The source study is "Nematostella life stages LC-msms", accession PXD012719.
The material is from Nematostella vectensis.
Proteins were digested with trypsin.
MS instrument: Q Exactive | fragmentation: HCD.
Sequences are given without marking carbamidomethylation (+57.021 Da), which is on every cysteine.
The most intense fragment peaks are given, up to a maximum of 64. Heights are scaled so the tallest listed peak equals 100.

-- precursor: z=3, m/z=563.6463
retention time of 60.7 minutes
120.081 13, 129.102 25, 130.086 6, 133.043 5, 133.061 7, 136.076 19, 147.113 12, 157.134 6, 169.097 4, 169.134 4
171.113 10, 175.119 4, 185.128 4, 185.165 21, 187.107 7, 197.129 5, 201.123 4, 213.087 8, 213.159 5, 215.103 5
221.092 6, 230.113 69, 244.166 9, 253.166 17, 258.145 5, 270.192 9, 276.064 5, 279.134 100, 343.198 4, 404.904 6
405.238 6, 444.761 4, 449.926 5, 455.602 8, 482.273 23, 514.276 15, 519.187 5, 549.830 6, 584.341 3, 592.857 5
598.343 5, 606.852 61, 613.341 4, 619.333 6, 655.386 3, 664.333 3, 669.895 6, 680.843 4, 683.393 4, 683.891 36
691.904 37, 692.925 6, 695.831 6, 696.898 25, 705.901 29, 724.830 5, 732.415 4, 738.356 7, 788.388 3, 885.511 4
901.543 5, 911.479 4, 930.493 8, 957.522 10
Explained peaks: 279.134 -> y2 +PY, 957.522 -> y8, 270.192 -> b2 +LR, 482.273 -> b4 +PD, 619.333 -> b5 +H, 732.415 -> b6 +I, 444.761 -> b7^2 +R, 549.830 -> b9^2 +PL, 606.852 -> b10^2 +N, 705.901 -> b12^2 +PT, 253.166 -> b2-NH3, 175.119 -> b3-H2O^2, 598.343 -> b10-NH3^2, 696.898 -> b12-H2O^2, 213.087 -> internal-PD, 136.076 -> imm(Y)
Putative peptide: LRPDHIRPLNPTPY
Match confidence: 99%
Mods: none | Elemental formula: C77H121N23O20 | Mass error: +0.7 ppm | Organism: Nematostella vectensis